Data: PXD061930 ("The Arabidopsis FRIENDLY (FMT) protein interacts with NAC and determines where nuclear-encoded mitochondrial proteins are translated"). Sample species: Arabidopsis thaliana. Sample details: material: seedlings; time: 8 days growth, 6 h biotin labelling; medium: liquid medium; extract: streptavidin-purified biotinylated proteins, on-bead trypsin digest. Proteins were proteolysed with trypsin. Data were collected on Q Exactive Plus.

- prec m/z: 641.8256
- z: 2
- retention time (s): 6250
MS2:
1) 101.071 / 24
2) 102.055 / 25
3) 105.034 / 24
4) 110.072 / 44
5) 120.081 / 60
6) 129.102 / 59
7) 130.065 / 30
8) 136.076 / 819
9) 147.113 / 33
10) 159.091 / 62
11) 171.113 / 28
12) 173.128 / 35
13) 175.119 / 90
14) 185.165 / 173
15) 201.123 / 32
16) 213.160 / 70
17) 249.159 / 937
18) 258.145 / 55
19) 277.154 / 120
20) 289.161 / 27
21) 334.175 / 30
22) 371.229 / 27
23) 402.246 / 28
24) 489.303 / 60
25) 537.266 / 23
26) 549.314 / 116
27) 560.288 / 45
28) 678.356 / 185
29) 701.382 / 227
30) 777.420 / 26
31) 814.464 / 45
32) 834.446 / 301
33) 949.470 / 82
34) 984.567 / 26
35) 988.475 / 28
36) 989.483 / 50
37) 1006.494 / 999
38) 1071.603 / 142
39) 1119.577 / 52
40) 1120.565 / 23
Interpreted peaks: 175.119 y_1 | 289.161 y_2 | 402.246 y_3 | 549.314 y_4 | 678.356 y_5 | 777.420 y_6 | 834.446 y_7 | 949.470 y_8 | 1006.494 y_9 | 1119.577 y_10 | 560.288 y_10++ | 277.154 b_2 | 334.175 b_3 | 988.475 y_9-H2O | 249.159 a_2 | 171.113 IG internal | 102.055 imm E | 120.081 imm F | 136.076 imm Y
Proposed peptides:
1. YIGDGVEFLNR	99%
Modifications: none | Chemical formula: C58H87N15O18 | Calculated mass: 1281.6354 Da | Explained intensity: 76% | Cleavages seen: 10 of 10 | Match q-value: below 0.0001 | Precursor neutral mass: 1281.637 Da | Stretches of unproven order: none
Probable second peptide in the scan: LVSGLIPDAGTLK, charge 2, m/z 642.38; its peaks: 147.113 y_1 | 213.160 b_2 | 489.303 y_5 | 701.382 y_7 | 814.464 y_8 | 984.567 y_10 | 1071.603 y_11